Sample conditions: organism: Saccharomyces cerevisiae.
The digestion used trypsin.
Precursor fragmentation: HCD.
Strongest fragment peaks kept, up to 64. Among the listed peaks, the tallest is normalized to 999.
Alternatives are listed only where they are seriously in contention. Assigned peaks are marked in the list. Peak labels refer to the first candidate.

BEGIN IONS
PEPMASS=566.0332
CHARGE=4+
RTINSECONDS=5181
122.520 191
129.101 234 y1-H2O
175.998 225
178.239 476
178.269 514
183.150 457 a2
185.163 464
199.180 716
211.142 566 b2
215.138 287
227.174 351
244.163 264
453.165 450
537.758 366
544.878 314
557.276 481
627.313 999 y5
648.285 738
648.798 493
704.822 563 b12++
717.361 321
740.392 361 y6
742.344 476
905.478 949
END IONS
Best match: IPIIENM[+15.9949]AHEDELIDDLHK [toss-up, 60%]
Measured neutral mass: 2260.104 Da